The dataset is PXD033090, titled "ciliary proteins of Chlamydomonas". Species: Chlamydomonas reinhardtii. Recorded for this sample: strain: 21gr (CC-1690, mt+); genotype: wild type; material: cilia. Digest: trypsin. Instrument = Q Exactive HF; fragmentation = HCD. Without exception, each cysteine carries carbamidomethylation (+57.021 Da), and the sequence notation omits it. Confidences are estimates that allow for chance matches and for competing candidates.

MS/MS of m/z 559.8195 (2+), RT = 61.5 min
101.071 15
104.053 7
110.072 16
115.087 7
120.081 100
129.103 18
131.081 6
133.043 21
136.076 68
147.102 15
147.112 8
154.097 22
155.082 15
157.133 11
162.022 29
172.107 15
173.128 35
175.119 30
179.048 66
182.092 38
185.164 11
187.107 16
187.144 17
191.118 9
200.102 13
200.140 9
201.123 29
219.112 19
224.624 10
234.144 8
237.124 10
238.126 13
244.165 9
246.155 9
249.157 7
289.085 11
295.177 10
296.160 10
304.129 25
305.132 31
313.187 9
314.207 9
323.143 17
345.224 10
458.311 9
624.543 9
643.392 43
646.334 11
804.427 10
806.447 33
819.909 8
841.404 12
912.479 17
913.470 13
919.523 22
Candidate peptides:
- QALYGQLVAR (prob. 0.99)
Mods: none
Precursor error: +0.0 ppm
Share of listed intensity explained: 32%
Cleavages seen: 7 of 9
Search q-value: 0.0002
Observed mass: 1117.624 Da
Fragment annotation: 175.12 = y1 | 246.16 = y2 | 345.22 = y3 | 458.31 = y4 | 643.39 = y6 | 806.45 = y7 | 919.52 = y8 | 200.10 = b2 | 313.19 = b3 | 182.09 = b2-H2O | 295.18 = b3-H2O | 296.16 = b3-NH3 | 101.07 = a1 | 172.11 = a2 | 136.08 = imm. Y